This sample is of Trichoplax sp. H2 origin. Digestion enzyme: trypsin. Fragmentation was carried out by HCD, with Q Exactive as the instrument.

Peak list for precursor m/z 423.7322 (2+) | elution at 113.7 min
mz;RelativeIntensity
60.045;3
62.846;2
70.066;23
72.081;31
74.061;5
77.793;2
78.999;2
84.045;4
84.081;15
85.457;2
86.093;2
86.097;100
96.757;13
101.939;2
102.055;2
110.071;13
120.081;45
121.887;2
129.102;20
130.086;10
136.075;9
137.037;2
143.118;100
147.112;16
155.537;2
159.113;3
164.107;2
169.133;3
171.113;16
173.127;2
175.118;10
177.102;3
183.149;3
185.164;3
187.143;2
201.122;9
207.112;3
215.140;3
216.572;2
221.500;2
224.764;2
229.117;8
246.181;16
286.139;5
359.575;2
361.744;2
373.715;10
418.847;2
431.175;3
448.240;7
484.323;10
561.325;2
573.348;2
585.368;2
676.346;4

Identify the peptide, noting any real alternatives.
GLDISDVK (confidence 98%)

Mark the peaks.
imm S 60.045 | imm V 72.081 | imm K-NH3 84.081 | imm L/I 86.097 | y1-H2O 129.102 | y1-NH3 130.086 | a2 143.118 | y1 147.112 | b2 171.113 | internal IS-CO 173.127 | internal IS 201.122 | internal LD 229.117 | y2 246.181 | b3 286.139 | internal DISD 431.175 | y4 448.240 | y5 561.325 | y6 676.346

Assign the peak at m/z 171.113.
m/z 171.113 is labelled b2, which refers to the first 2 residues (GL), charge 1+.

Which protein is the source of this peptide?
RNA helicase (TRIADDRAFT_63563, B3RIS6, Trichoplax adhaerens), residues 389 to 396.

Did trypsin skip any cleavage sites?
Zero missed sites.

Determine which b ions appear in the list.
b2 and b3.